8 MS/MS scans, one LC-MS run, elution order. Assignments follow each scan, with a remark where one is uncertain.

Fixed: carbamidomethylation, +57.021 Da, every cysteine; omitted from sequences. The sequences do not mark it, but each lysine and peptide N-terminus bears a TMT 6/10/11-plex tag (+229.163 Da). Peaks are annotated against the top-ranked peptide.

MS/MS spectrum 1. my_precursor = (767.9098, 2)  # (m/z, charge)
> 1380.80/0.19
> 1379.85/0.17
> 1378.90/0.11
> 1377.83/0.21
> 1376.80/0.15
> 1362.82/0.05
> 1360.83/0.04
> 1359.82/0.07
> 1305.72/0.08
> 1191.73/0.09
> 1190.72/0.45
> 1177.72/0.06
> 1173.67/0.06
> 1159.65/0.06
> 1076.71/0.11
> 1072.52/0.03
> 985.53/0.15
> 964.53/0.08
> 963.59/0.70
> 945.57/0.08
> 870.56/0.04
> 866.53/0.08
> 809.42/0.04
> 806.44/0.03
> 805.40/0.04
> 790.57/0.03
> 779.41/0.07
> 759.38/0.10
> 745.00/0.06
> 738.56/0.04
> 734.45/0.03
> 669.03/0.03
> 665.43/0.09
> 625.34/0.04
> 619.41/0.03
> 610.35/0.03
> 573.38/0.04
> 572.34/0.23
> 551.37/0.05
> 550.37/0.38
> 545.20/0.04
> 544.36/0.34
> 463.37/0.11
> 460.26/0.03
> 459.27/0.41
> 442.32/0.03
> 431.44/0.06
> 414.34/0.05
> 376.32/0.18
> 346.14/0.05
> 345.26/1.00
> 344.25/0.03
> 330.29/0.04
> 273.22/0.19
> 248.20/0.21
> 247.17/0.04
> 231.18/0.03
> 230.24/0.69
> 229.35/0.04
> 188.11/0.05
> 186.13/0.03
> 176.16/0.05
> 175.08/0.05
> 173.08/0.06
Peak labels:
y1 376.32
y2 463.37
y3 550.37
y4 665.43
y5 779.41
y6 866.53
y7 963.59
y8 1076.71
b1 344.25
b2 459.27
b3 572.34
b6 870.56
b7 985.53
b8 1072.52
b9 1159.65
y7-H2O 945.57
y9-H2O 1173.67
b2-NH3 442.32
b5-H2O 738.56
a2 431.44
a3 544.36
b2 M+1 460.26
y3 M+1 551.37
b3 M+1 573.38
y7 M+1 964.53
Call: NN(deam)LPSNDSSK
Probability: 50%
Other contenders: N(deam)NLPSNDSSK - 45%
The peaks do not settle the modification site.

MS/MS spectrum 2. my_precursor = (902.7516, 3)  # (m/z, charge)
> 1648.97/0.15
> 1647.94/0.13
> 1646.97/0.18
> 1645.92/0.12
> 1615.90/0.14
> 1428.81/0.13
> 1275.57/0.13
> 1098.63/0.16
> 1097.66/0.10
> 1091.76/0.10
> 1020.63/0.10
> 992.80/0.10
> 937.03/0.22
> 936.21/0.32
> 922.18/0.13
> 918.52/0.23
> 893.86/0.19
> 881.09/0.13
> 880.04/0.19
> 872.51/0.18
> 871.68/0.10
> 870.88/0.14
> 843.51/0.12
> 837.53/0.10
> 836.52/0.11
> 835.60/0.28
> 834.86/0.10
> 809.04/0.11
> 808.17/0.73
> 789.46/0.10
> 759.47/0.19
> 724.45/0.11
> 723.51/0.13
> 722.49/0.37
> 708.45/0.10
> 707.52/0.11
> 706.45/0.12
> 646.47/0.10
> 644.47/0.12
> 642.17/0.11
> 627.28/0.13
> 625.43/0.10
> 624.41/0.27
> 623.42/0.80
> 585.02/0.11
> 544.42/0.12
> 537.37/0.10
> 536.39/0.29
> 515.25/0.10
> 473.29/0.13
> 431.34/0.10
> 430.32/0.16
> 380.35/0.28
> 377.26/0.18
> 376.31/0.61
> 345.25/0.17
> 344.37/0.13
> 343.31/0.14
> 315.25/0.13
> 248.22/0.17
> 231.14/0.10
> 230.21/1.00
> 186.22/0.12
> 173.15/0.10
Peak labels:
y1 376.31
y2 536.39
y3 623.42
y4 722.49
y5 835.60
y7 1020.63
y8 1091.76
b2 515.25
b3 644.47
b4 759.47
b4 2+ 380.35
b11 2+ 808.17
b12 2+ 843.51
b14 2+ 936.21
b15 2+ 992.80
y1 M+1 377.26
y2 M+1 537.37
y3 M+1 624.41
y4 M+1 723.51
y5 M+1 836.52
Call: EREDECFSCGDAGQLVSCK selected as M+1
Probability: 99%
Order not shown by the fragments: E1-R2, E5-D11, G13-Q14

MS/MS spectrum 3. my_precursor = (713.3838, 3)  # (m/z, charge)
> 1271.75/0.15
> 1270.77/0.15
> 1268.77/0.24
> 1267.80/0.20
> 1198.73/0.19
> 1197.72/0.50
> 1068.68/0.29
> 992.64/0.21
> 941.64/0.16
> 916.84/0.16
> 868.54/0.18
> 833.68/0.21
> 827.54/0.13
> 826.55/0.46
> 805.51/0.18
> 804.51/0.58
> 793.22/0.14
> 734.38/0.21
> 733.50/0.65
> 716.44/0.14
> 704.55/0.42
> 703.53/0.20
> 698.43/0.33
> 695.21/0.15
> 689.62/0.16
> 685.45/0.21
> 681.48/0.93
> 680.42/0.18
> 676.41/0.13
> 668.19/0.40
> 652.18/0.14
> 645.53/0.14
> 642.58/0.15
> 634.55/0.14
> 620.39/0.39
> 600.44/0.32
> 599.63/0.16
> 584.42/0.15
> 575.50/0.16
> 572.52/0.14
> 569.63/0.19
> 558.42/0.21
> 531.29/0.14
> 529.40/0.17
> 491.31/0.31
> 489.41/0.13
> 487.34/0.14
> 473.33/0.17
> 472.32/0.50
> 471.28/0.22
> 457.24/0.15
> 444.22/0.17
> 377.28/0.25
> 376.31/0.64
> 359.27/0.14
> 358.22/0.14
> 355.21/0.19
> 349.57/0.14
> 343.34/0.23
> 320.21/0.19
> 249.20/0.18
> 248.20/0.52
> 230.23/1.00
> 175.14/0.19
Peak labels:
y1 376.31
y2 491.31
y3 620.39
y4 733.50
y5 804.51
y6 941.64
y6 2+ 471.28
y8 2+ 600.44
b2 472.32
b4 698.43
b5 826.55
b7 1068.68
b8 1197.72
b8 2+ 599.63
b9 2+ 668.19
b10 2+ 703.53
y4-NH3 716.44
b4-H2O 680.42
y4 M+1 734.38
y5 M+1 805.51
b5 M+1 827.54
b8 M+1 1198.73
Call: ELPEQLQ(deam)EHAIEDK
Probability: 85%
Other contenders: ELPEQ(deam)LQEHAIEDK - 10%
The peaks do not settle the modification site.
Order not shown by the fragments: E1-L2, P3-E4

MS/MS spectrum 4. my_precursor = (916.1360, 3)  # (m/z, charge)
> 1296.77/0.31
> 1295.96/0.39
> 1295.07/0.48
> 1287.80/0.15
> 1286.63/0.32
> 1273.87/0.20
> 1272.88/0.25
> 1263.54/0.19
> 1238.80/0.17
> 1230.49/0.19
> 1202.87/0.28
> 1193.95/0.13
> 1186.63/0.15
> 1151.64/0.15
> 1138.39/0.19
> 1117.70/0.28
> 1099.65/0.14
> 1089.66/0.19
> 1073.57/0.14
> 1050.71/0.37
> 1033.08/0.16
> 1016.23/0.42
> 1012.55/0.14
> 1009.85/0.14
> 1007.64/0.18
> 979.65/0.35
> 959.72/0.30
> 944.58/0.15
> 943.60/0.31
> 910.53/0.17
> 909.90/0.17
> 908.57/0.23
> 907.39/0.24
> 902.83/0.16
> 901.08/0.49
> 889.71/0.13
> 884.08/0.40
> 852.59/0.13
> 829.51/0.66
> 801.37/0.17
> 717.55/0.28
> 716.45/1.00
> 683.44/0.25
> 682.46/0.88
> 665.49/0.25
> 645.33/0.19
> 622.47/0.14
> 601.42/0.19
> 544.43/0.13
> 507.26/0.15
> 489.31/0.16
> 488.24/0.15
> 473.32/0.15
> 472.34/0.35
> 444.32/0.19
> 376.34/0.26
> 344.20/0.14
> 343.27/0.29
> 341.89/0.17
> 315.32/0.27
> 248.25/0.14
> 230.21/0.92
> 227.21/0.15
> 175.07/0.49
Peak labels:
y1 175.07
y4 488.24
y6 682.46
y6 2+ 341.89
y18 2+ 959.72
y19 2+ 1016.23
y20 2+ 1073.57
y21 2+ 1138.39
y22 2+ 1202.87
b1 343.27
b2 472.34
b3 601.42
b4 716.45
b5 829.51
b6 943.60
b8 1117.70
b17 2+ 1033.08
b22 2+ 1286.63
y6-NH3 665.49
y9-NH3 979.65
b7-H2O 1012.55
b8-H2O 1099.65
a1 315.32
a2 444.32
y17 2+ or b15-H2O 2+ 902.83
parent-H2O 3+ 910.53
b2 M+1 473.32
y6 M+1 683.44
b4 M+1 717.55
b6 M+1 944.58
Call: LEEDINSSMTNS(fo)TAASRPPVTLR
Probability: 30%
Other contenders: LEEDINSSMT(fo)NSTAASRPPVTLR - 20%; LEEDINSS(fo)MTNSTAASRPPVTLR - 15%; LEEDINSSMTNST(fo)AASRPPVTLR - 10%
The peaks do not settle the modification site.

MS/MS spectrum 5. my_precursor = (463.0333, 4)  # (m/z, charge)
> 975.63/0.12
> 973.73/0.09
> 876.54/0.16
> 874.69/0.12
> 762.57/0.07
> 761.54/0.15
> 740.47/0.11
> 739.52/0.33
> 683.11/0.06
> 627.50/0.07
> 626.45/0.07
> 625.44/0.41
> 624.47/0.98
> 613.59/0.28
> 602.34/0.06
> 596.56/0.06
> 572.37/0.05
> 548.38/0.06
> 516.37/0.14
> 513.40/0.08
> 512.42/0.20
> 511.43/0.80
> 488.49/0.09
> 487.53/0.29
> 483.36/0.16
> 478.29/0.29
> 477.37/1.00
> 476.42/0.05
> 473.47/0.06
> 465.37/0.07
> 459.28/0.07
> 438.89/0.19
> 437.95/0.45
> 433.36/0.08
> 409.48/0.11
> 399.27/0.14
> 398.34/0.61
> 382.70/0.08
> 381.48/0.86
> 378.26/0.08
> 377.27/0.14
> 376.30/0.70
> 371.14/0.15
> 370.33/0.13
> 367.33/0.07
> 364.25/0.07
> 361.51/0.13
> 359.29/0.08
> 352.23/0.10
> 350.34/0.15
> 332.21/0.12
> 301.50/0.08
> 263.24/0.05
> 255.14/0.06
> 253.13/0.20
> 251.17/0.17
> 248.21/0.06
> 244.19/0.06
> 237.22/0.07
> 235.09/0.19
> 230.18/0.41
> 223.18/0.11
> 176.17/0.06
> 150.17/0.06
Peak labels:
y1 376.30
y2 477.37
y4 739.52
y5 876.54
y6 975.63
b2 398.34
b3 511.43
b5 761.54
b5 2+ 381.48
b6 874.69
b6 2+ 437.95
b7 973.73
b7 2+ 487.53
b8 3+ 371.14
y1-NH3 359.29
a3 483.36
a2 or y4 2+ 370.33
y8 3+ or b9 3+ 409.48
y8 2+ or b9 2+ 613.59
y3 or b4 624.47
y1 M+1 377.27
b2 M+1 399.27
y2 M+1 478.29
b3 M+1 512.42
y4 M+1 740.47
b5 M+1 762.57
Call: PALLHLVHDFTK
Probability: 99%
Order not shown by the fragments: P1-A2, L4-H5, D9-F10

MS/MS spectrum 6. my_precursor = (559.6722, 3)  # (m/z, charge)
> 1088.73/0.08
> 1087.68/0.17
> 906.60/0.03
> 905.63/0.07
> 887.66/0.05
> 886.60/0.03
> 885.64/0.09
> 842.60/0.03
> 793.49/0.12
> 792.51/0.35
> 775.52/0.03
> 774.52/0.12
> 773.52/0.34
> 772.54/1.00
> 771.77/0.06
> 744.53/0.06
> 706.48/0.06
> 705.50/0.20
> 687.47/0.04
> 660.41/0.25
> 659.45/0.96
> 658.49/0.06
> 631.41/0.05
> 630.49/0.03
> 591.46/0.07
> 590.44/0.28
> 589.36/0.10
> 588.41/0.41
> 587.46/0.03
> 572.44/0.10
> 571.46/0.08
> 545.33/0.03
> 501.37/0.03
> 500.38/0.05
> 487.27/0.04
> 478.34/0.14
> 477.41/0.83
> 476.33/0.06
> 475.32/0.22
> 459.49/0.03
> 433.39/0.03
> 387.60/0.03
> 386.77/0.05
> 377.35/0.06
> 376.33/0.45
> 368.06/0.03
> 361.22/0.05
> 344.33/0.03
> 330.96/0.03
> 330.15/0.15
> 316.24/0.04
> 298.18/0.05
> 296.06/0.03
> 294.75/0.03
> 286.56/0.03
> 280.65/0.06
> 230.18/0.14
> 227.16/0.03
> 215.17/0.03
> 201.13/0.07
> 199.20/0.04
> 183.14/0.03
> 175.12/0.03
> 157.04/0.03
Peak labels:
y1 376.33
y2 477.41
y3 590.44
y4 705.50
y5 792.51
y6 905.63
y8 2+ 545.33
b1 361.22
b2 475.32
b3 588.41
b4 659.45
b5 772.54
b5 2+ 386.77
b6 885.64
b8 1087.68
y3-H2O 572.44
y4-H2O 687.47
y6-H2O 887.66
b3-NH3 571.46
a4 631.41
y1 M+1 377.35
b2 M+1 476.33
y2 M+1 478.34
b3 M+1 589.36
y3 M+1 591.46
b4 M+1 660.41
y4 M+1 706.48
b5 M+1 773.52
y5 M+1 793.49
b6 M+1 886.60
y6 M+1 906.60
b8 M+1 1088.73
Call: MNIALLSDLTK
Probability: 99%
Order not shown by the fragments: none

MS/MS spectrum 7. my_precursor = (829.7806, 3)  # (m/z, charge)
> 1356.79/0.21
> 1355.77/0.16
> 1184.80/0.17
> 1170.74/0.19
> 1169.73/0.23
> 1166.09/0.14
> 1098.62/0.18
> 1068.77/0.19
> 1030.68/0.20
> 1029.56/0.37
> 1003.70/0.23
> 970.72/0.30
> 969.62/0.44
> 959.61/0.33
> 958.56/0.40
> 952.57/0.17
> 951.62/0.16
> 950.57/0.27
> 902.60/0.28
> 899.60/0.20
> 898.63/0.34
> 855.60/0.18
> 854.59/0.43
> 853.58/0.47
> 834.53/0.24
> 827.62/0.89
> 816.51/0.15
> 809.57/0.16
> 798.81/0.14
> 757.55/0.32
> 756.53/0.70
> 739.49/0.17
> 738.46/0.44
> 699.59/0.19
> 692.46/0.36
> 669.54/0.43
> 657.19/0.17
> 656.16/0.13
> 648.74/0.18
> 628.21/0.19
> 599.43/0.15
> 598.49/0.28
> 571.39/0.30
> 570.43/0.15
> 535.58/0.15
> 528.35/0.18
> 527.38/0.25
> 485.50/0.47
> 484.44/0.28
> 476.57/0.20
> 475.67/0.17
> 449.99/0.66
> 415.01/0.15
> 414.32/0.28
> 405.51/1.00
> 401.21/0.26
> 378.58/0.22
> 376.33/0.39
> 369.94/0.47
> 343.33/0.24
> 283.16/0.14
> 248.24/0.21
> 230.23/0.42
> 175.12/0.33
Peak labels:
y1 175.12
y4 484.44
y5 571.39
y6 699.59
y9 958.56
y10 1029.56
b1 343.33
b2 414.32
b3 527.38
b4 598.49
b5 669.54
b8 898.63
b8 2+ 449.99
b9 969.62
b9 2+ 485.50
b10 1068.77
b12 2+ 628.21
y7-H2O or b6-H2O 738.46
y7 or b6 756.53
b7-H2O or y8-H2O 809.57
b7 or y8 827.62
b8 M+1 899.60
b9 M+1 970.72
y10 M+1 1030.68
Call: LALAASAAAVDAGM(ox)AMAGQSPVLR
Probability: 95%
Order not shown by the fragments: S6-A8, D11-A12, G13-M14, M16-G18, P21-L23

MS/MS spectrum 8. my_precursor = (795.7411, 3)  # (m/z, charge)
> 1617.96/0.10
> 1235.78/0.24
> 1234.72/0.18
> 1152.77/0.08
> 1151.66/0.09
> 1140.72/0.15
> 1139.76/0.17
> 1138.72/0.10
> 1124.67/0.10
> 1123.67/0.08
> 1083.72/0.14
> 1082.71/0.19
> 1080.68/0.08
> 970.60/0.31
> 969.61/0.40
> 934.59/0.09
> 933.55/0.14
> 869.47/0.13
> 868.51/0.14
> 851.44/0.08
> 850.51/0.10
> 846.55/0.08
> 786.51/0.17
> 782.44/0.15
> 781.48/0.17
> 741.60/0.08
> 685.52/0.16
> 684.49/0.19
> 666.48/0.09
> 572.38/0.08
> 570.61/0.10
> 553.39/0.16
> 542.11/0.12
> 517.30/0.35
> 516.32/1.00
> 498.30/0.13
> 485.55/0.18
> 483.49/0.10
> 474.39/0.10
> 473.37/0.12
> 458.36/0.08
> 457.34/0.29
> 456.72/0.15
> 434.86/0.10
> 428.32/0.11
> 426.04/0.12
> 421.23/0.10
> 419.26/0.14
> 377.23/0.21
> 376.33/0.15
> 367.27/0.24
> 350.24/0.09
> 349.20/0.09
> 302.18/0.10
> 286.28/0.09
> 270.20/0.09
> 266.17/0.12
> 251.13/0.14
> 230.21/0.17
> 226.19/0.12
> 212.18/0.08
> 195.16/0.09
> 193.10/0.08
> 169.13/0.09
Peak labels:
y2 251.13
y4 419.26
y5 516.32
b1 377.23
b4 684.49
b5 741.60
b7 2+ 428.32
b9 969.61
b10 1082.71
b11 1139.76
b11 2+ 570.61
y5-H2O 498.30
b3-H2O 553.39
b4-H2O 666.48
y5 M+1 517.30
b9 M+1 970.60
b10 M+1 1083.72
b11 M+1 1140.72
Call: FPPLGGGGGIGYEANPGVPPATM
Probability: 99%
Order not shown by the fragments: P2-L4, Y12-V18, P20-A21, T22-M23

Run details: Sample origin: Homo sapiens. Proteins were proteolysed with trypsin. Acquisition details: instrument Orbitrap Fusion, fragmentation HCD. Fragments were measured at unit resolution, so match them within 0.5 m/z.